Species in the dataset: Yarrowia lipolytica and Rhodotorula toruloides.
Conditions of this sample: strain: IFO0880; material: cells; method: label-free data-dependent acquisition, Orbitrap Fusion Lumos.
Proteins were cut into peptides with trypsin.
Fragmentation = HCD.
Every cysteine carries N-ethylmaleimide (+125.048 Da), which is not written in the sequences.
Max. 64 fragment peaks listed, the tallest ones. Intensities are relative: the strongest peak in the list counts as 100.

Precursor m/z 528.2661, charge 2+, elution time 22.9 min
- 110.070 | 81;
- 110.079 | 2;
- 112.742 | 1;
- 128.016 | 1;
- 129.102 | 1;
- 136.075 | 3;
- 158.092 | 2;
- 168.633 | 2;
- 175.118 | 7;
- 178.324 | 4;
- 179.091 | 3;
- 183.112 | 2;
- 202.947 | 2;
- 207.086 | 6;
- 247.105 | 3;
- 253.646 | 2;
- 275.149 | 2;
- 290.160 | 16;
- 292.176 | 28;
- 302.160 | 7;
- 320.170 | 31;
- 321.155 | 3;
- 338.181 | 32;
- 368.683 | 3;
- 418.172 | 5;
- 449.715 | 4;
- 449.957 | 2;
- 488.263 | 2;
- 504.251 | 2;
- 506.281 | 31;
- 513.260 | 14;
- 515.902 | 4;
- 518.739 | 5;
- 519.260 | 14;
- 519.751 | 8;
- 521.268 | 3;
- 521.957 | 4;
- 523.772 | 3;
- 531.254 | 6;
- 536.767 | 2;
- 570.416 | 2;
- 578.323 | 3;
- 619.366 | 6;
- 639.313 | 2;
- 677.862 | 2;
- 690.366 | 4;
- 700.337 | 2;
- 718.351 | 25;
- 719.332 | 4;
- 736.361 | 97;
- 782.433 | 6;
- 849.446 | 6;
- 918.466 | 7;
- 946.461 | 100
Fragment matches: y1 = 175.118, y2 = 338.181, y5 = 639.313, y6 = 736.361, y6(2+) = 368.683, y7 = 849.446, y8 = 918.466, b2 = 207.086, b3 = 320.170, b7 = 718.351, y1-NH3 = 158.092, y2-NH3 = 321.155, y6-NH3 = 719.332, b3-H2O = 302.160, b7-H2O = 700.337, a2 = 179.091, a3 = 292.176, prec-H2O(2+) = 519.260, prec-NH3(2+) = 519.751, internal S(-18.01)I = 183.112, immonium H = 110.070, immonium Y = 136.075
Proposed sequence: HS(-18.01)IPTAEYR, probability 90%
Modifications: dehydration on S2
Precursor error: -1.8 ppm
Measured neutral mass: 1054.518 Da